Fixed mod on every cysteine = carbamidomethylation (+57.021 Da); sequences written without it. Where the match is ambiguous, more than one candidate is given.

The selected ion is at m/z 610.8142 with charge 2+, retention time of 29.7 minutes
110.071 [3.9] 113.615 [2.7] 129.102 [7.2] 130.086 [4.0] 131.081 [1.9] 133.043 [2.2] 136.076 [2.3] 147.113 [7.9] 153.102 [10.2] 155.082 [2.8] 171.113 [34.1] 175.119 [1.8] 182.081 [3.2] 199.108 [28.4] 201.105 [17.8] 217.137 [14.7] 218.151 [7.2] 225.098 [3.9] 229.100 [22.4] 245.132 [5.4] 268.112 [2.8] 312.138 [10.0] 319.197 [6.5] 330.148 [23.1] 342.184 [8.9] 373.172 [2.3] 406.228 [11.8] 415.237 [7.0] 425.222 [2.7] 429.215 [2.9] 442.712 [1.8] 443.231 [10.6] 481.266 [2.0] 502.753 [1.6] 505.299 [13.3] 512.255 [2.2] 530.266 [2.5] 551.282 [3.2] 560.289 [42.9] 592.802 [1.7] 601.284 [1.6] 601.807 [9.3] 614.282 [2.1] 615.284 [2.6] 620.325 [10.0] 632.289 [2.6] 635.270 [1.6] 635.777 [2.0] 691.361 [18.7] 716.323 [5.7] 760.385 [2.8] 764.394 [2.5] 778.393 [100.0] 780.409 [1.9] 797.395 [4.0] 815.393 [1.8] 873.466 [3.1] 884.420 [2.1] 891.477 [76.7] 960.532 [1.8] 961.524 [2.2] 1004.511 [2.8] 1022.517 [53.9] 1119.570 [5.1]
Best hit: TPMLSADVSTAK
Estimated probability: 99%
Competing matches: none found
Molecular formula: C51H89N13O19S; Monoisotopic mass: 1219.6118 Da; Mass error: +1.6 ppm; Bond coverage: 11 of 11; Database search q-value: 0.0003
Annotation: {"147.113": "y1", "218.151": "y2", "319.197": "y3", "406.228": "y4", "505.299": "y5", "620.325": "y6", "691.361": "y7", "778.393": "y8", "891.477": "y9", "1022.517": "y10", "1119.570": "y11", "560.289": "y11²⁺", "199.108": "b2", "330.148": "b3", "443.231": "b4", "530.266": "b5", "716.323": "b7", "815.393": "b8", "129.102": "y1-H2O", "130.086": "y1-NH3", "760.385": "y8-H2O", "873.466": "y9-H2O", "1004.511": "y10-H2O", "502.753": "y10-H2O²⁺", "551.282": "y11-H2O²⁺", "312.138": "b3-H2O", "425.222": "b4-H2O", "512.255": "b5-H2O", "884.420": "b9-H2O", "171.113": "a2", "415.237": "a4", "601.807": "parent-H2O²⁺", "201.105": "internal-PM-CO", "217.137": "internal-ML-CO", "229.100": "internal-PM", "245.132": "internal-ML", "342.184": "internal-PML", "373.172": "internal-SADV", "429.215": "internal-PMLS", "615.284": "internal-PMLSAD"}

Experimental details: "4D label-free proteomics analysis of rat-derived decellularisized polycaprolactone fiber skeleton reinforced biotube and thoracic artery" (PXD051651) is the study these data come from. The sample was prepared from Rattus norvegicus. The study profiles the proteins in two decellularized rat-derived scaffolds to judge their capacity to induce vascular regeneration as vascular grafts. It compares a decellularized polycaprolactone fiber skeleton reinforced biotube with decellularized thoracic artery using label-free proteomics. Sample details: material: decellularized polycaprolactone fiber reinforced biotube. The proteins underwent trypsin digestion. Spectra were acquired by HCD fragmentation; the instrument was Orbitrap Fusion.